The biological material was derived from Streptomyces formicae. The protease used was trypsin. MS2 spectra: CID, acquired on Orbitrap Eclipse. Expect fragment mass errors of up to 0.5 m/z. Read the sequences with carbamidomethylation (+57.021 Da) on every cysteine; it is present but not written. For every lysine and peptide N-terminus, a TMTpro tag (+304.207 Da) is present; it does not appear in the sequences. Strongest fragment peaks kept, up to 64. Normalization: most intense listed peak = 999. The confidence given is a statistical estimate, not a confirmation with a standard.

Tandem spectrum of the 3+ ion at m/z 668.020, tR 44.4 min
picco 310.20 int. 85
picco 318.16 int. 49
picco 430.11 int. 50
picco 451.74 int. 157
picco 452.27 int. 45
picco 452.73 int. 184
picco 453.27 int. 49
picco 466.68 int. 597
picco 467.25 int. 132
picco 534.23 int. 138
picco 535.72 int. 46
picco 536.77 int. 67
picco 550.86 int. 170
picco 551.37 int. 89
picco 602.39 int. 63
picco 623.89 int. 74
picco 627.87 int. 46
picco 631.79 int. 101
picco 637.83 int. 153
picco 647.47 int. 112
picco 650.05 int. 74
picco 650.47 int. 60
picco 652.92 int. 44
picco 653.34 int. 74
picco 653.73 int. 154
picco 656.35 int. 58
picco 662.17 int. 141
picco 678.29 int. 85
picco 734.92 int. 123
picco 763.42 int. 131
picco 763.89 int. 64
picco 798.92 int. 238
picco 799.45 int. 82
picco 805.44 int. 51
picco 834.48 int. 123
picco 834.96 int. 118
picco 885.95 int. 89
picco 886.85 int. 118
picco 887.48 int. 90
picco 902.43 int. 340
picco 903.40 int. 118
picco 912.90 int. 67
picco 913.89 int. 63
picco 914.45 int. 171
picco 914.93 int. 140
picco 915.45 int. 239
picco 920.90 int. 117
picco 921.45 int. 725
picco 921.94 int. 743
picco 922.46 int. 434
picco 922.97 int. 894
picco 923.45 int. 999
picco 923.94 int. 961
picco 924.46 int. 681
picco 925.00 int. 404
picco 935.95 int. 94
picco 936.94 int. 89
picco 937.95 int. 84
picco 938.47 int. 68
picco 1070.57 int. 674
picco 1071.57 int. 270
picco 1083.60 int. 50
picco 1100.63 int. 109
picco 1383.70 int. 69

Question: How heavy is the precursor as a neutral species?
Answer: Result 2001.038 Da; calc: (m/z − 1.00728) × 3.

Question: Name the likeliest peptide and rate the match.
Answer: ASRPSEPAPGTLGAACR
Assignment confidence: 99%

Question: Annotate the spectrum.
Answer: 310.20 b3++ | 318.16 y2-NH3 | 451.74 y9++ | 466.68 b6++ | 534.23 y5 | 535.72 y11++ | 550.86 b8++ | 602.39 b3-NH3 | 627.87 b10++ | 647.47 y6 | 662.17 parent-H2O+++ | 678.29 b11++ | 734.92 b12++ | 763.42 b13++ | 798.92 b14++ | 805.44 y8 | 834.48 b15++ | 902.43 y9 | 903.40 y9 isotope | 914.93 b16++ | 915.45 b6-NH3 | 1070.57 y11 | 1071.57 y11 isotope | 1083.60 b8-NH3 | 1100.63 b8 | 1383.70 y14

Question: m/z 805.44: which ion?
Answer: The peak at m/z 805.44 belongs to y8, i.e. the last 8 residues (GTLGAACR), charge 1+.

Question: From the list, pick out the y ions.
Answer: y5, y6, y8, y9, y11 and y14.

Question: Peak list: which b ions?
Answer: b3, b6, b8, b10, b11, b12, b13, b14, b15 and b16.